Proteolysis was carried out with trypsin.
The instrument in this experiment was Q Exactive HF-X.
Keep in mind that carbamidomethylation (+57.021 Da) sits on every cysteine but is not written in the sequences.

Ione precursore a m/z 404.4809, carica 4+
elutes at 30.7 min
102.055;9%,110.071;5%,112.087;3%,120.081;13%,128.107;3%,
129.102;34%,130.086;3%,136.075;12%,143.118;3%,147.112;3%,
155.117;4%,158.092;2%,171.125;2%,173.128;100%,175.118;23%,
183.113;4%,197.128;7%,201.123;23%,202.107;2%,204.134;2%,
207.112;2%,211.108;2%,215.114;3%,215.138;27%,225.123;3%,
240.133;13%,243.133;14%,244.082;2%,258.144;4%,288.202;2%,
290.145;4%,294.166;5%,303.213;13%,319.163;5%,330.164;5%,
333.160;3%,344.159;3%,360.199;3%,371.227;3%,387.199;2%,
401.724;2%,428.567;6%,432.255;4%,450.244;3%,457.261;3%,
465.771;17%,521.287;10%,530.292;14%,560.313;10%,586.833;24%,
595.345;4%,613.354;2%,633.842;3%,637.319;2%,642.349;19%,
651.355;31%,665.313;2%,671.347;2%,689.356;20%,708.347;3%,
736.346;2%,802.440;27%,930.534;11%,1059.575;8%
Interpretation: LSLEIEKLEQEKR
Est. probability: 99%
Modified residues: none
Chemical formula: C70H123N19O24
Error: -2.7 ppm
Explained intensity: 74%
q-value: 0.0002
Neutral mass: 1613.894 Da
Stretches of unproven order: L1-S2
Explained peaks:
175.118  y1
303.213  y2
432.255  y3
560.313  y4
689.356  y5
802.440  y6
401.724  y6^2+
930.534  y7
465.771  y7^2+
1059.575  y8
530.292  y8^2+
586.833  y9^2+
651.355  y10^2+
201.123  b2
158.092  y1-17
671.347  y5-18
457.261  y7-17^2+
521.287  y8-18^2+
642.349  y10-18^2+
183.113  b2-18
173.128  a2
215.138  internal-LE-28
225.123  internal-LE-18
240.133  internal-EK-18
243.133  internal-LE
258.144  internal-EK
330.164  internal-SLE
371.227  internal-IEK
102.055  E immonium
112.087  R-17 immonium